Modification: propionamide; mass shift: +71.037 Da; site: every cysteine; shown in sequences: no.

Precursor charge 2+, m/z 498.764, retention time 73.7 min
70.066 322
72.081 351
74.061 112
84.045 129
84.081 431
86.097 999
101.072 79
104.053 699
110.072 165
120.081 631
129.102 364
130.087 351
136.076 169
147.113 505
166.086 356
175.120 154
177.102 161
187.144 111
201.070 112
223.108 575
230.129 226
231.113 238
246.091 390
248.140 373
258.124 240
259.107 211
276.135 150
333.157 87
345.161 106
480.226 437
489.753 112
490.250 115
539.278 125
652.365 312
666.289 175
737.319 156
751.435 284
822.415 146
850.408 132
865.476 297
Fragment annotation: immonium L/I = 86.097; immonium M = 104.053; y1 = 147.113; immonium K-NH3 = 84.081; b2 = 246.091; y1-H2O = 129.102; immonium V = 72.081; y1-NH3 = 130.087; y6 = 652.365; y8 = 865.476; y7 = 751.435; b6 = 666.289; b7 = 737.319; a8 = 822.415; b8 = 850.408; y5 = 539.278; parent-NH3^2+ = 490.250; parent-H2O^2+ = 489.753; b3 = 345.161
Peptide call: MNVLADALK, carrying a sodium ion in place of a proton (+21.982 Da) at an undetermined site 0.90
Neutral mass: 995.513 Da

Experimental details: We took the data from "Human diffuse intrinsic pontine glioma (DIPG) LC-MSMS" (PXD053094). Taxon: Homo sapiens. The study examines how H3.3K27M oncohistones drive CREB5/ID1 expression to sustain stem-like states in diffuse intrinsic pontine glioma cells, and how CREB5 cooperates with BRG1. Flag-tag immunoprecipitation coupled with mass spectrometry was used to identify interaction partners of a Flag-tagged bait, compared with an empty-vector control. Sample details: material: anti-Flag immunoprecipitate from whole-cell lysate; extract: Flag affinity pull-down, SDS-PAGE gel bands. Digestion enzyme: trypsin. Precursors were fragmented using HCD; instrument: Q Exactive HF.